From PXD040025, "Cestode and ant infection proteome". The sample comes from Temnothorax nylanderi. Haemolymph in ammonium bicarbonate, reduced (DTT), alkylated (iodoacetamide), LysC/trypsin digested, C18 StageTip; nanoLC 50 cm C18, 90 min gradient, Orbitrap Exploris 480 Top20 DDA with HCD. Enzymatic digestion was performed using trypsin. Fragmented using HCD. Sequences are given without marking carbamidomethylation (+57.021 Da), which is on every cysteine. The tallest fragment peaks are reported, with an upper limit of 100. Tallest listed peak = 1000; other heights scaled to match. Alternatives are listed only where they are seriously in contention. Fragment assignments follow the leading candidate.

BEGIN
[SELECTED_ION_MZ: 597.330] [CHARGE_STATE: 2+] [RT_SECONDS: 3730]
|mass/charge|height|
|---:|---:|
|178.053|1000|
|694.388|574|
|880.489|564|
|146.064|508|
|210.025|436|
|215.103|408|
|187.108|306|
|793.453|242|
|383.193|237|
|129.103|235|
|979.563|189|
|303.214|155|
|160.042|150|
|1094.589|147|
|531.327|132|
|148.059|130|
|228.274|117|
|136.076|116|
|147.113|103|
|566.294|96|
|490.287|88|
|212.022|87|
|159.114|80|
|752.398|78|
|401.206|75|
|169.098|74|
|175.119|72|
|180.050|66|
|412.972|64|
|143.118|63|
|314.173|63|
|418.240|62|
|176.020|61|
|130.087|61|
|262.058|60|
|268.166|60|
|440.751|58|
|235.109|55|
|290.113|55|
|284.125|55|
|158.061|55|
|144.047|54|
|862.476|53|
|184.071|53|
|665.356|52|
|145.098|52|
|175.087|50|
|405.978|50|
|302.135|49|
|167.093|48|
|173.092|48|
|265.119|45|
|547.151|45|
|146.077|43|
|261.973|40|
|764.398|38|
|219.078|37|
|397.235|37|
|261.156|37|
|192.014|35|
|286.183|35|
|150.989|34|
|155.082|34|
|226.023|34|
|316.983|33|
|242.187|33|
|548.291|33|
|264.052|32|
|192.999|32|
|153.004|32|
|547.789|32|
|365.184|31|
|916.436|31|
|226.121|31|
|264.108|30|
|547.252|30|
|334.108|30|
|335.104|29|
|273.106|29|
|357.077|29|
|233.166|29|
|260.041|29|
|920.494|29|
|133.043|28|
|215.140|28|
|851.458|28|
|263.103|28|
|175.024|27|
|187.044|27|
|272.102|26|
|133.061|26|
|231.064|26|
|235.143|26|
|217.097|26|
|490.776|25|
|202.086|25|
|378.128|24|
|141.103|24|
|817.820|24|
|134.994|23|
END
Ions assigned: 129.103 = y1-H2O, 130.087 = y1-NH3, 136.076 = imm(Y), 147.113 = y1, 187.108 = a2, 215.103 = b2, 284.125 = internal-DVS-H2O, 286.183 = y2-NH3, 302.135 = internal-DVS, 303.214 = y2, 314.173 = b3, 383.193 = b4-H2O, 397.235 = y6++, 401.206 = b4, 418.240 = y3, 440.751 = y7++, 490.287 = y8++, 531.327 = y4, 547.789 = y9++, 548.291 = y9++ isotope, 694.388 = y5, 793.453 = y6, 862.476 = y7-H2O, 880.489 = y7, 979.563 = y8, 1094.589 = y9
Leading candidate: VDVSVYLDRK (confidence 99%)
Formula: C53H88N14O17 | Calculated monoisotopic mass: 1192.6452 Da | Intensity explained: 44% | Backbone bonds with an ion: 9 of 9 | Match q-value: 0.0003 | Precursor neutral mass: 1192.645 Da | Order not fixed by the main ion series: none